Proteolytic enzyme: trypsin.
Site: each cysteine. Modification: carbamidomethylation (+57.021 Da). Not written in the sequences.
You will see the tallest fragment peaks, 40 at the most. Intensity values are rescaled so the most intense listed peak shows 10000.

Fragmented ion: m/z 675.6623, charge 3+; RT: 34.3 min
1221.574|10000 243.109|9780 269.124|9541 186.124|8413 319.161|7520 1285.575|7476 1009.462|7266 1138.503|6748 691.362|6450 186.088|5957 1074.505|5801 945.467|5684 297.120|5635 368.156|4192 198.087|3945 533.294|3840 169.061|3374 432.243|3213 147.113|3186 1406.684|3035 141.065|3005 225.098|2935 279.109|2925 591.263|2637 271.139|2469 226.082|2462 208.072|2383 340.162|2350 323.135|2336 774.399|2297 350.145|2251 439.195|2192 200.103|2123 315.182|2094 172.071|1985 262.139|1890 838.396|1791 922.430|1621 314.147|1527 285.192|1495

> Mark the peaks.
147.113: y1
262.139: y2
319.161: y3
432.243: y4
533.294: y5
691.362: y7
838.396: y8
1009.462: y10
1138.503: y11
1285.575: y12
186.088: b2
243.109: b3
314.147: b4
774.399: y8-CH4SO
945.467: y10-CH4SO
1074.505: y11-CH4SO
1221.574: y12-CH4SO
1406.684: y14-CH4SO
169.061: b2-NH3
225.098: b3-H2O
226.082: b3-NH3
297.120: b4-NH3
368.156: b5-NH3
439.195: b6-NH3
172.071: NG internal
186.124: GK internal
200.103: GAA internal
271.139: GAAA internal
285.192: VGK internal

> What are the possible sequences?
ANGAAAVGKFEGNM(ox)GTTLGDK (secure)

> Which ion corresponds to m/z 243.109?
Assignment for m/z 243.109: b3, i.e. the first 3 residues (ANG), charge 1+.